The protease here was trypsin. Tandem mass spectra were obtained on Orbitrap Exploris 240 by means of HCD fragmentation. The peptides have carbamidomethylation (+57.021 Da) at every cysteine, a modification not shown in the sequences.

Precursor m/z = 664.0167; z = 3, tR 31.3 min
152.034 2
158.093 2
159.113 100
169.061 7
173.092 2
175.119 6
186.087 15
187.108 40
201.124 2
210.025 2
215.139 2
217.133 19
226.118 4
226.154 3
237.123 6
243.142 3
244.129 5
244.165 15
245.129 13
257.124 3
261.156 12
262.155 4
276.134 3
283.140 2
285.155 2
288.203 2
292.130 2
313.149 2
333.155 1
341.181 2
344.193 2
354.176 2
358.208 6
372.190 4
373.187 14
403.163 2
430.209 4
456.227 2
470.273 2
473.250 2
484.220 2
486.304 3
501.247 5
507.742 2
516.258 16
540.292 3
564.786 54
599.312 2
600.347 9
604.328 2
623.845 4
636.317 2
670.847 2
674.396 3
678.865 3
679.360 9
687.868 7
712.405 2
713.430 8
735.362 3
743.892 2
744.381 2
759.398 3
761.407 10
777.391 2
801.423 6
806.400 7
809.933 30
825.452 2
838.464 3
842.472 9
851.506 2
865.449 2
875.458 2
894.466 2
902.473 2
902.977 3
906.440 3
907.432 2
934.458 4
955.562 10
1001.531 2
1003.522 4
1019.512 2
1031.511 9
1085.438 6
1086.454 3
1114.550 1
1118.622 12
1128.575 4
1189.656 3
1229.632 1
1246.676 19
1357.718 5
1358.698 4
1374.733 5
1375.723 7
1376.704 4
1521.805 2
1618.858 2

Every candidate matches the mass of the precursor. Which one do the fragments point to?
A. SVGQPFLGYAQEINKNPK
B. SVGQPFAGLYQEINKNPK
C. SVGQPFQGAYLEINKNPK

Choice C, SVGQPFQGAYLEINKNPK.

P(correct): 0.99
Fragment ions: {"158.093": "int. GQ-CO", "159.113": "a2+", "186.087": "int. GQ", "187.108": "b2+", "217.133": "int. PF-CO", "226.118": "b3-H2O+", "226.154": "y2-H2O+", "244.129": "b3+", "244.165": "y2+", "245.129": "int. PF", "257.124": "int. QGA", "276.134": "int. FQ", "283.140": "int. GQP", "285.155": "int. VGQ", "292.130": "int. GAY", "333.155": "int. FQG", "341.181": "y3-NH3+", "344.193": "a4+", "354.176": "b4-H2O+", "358.208": "y3+", "372.190": "b4+", "373.187": "int. QPF", "430.209": "int. GQPF", "470.273": "int. INKN", "486.304": "y4+", "501.247": "int. QPFQ", "600.347": "y5+", "623.845": "y11++", "678.865": "y12-H2O++", "679.360": "y12-NH3++", "687.868": "y12++", "713.430": "y6+", "761.407": "y13++", "801.423": "y14-NH3++", "809.933": "y14++", "825.452": "y7-NH3+", "842.472": "y7+", "865.449": "y15-NH3++", "902.473": "y16++", "902.977": "y16++ isotope", "955.562": "y8+", "1118.622": "y9+", "1189.656": "y10+", "1246.676": "y11+", "1357.718": "y12-NH3+", "1374.733": "y12+", "1521.805": "y13+", "1618.858": "y14+"}